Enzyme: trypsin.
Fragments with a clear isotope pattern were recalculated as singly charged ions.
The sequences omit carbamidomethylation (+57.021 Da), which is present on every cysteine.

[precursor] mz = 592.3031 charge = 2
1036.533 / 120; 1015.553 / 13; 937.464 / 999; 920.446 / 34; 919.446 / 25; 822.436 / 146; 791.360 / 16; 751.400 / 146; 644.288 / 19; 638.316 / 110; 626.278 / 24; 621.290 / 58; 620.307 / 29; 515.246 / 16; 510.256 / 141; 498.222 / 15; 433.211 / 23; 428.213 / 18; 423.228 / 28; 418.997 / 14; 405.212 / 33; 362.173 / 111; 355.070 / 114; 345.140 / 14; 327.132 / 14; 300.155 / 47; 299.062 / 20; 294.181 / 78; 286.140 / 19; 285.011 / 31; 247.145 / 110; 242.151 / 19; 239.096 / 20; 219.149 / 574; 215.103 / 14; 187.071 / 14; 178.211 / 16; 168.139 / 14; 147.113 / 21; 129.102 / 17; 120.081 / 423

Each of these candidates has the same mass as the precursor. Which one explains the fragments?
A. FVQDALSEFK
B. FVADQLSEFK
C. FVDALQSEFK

Choose C, FVDALQSEFK. Matches (b and y ions) = 8 for A, 9 for B and 12 for C.

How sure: 99%
Fragment matches:
- 120.081: immonium F
- 129.102: y1-H2O
- 147.113: y1
- 187.071: int(DA)
- 215.103: int(VD)
- 219.149: a2
- 242.151: int(LQ)
- 247.145: b2
- 286.140: int(VDA)
- 294.181: y2
- 300.155: int(DAL)
- 327.132: int(QSE-H2O)
- 345.140: int(QSE)
- 362.173: b3
- 405.212: y3-H2O
- 423.228: y3
- 428.213: int(DALQ)
- 433.211: b4
- 510.256: y4
- 620.307: y5-H2O
- 621.290: y5-NH3
- 638.316: y5
- 751.400: y6
- 822.436: y7
- 919.446: y8-H2O
- 920.446: y8-NH3
- 937.464: y8
- 1036.533: y9